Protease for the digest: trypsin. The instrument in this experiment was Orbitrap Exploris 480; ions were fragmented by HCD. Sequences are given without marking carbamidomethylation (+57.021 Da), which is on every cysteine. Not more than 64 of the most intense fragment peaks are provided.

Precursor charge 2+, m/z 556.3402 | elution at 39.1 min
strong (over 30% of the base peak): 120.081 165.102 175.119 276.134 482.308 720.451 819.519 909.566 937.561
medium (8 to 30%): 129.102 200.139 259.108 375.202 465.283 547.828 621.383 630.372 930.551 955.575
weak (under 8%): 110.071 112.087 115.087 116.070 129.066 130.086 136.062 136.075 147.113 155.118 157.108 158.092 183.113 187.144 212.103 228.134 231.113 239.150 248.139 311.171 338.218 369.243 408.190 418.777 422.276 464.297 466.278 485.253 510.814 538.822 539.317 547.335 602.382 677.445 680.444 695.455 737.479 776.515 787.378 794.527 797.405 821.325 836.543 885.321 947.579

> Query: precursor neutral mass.
1110.666 Da = 2 × (m/z − 1.00728).

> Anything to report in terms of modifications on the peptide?
Negative.

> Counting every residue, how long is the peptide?
Length: 9 residues.

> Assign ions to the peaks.
175.119 -> y(1); 482.308 -> y(4); 737.479 -> y(6); 369.243 -> y(6)++; 836.543 -> y(7); 418.777 -> y(7)++; 276.134 -> b(2); 375.202 -> b(3); 630.372 -> b(5); 937.561 -> b(8); 157.108 -> y(1)-H2O; 158.092 -> y(1)-NH3; 464.297 -> y(4)-H2O; 465.283 -> y(4)-NH3; 621.383 -> y(5)-NH3; 720.451 -> y(6)-NH3; 819.519 -> y(7)-NH3; 947.579 -> y(8)-NH3; 259.108 -> b(2)-NH3; 248.139 -> a(2); 909.566 -> a(8); 547.335 -> prec-H2O++; 547.828 -> prec-NH3++; 200.139 -> internal QV-CO; 228.134 -> internal QV; 112.087 -> imm. R-NH3; 120.081 -> imm. F

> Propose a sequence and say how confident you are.
FQVVRPPLR (confidence 95%)

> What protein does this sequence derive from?
Cruciferin CRU1 (CRU1, P33525, Brassica napus), residues 290 to 298 (other genes whose proteins hold it: 6).

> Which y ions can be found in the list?
y1, y4, y6 and y7.

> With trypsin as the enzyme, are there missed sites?
There are none.